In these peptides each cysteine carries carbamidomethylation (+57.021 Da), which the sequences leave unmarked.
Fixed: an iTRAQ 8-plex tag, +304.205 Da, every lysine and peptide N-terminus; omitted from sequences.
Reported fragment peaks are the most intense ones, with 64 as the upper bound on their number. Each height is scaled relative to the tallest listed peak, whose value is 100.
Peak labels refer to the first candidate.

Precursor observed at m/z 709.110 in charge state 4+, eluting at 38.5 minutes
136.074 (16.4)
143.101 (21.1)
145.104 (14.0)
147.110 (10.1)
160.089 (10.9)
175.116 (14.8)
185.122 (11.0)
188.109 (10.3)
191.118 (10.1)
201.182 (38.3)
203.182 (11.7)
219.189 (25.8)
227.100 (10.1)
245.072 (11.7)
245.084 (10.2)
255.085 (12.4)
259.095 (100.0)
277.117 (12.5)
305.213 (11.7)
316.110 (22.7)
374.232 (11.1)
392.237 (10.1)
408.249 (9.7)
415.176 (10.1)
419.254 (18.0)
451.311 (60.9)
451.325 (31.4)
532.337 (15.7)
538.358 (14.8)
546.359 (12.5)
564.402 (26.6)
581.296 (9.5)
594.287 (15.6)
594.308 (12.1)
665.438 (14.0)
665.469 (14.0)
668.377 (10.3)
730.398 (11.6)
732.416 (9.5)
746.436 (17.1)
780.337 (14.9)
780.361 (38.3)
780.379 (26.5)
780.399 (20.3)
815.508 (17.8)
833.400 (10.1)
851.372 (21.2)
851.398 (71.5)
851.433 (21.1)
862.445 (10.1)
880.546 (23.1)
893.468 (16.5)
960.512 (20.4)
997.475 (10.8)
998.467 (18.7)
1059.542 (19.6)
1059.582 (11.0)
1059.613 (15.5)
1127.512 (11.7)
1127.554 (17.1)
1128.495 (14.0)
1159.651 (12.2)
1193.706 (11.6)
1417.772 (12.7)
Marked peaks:
m/z 451.325: y1
m/z 564.402: y2
m/z 665.438: y3
m/z 880.546: y5
m/z 1193.706: y8
m/z 392.237: b1
m/z 594.308: b3
m/z 780.361: b5
m/z 851.398: b6
m/z 998.467: b7
m/z 1127.512: b8
m/z 833.400: b6-H2O
m/z 316.110: internal DEA
m/z 305.213: whole tag
Potential peptides:
1. SSDGEAFEVDEAVALESQTIK (high)
Mods: only the fixed ones
Bond coverage: 11 of 20
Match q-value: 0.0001
Neutral mass: 2832.411 Da
Residues the ladder does not order: S2-D3, G4-E5, V9-V13, A14-E16, S17-Q18

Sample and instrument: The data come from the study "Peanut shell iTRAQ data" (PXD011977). The sample was taken from Arachis hypogaea. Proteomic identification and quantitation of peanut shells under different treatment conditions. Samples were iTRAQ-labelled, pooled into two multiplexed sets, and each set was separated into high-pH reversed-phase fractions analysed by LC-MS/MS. The sample: run type: fraction series; material: shell; extract: high-pH reversed-phase peptide fraction; itraq channels: mixed treatment conditions. Proteins were subjected to digestion with trypsin. Data were collected on TripleTOF 5600.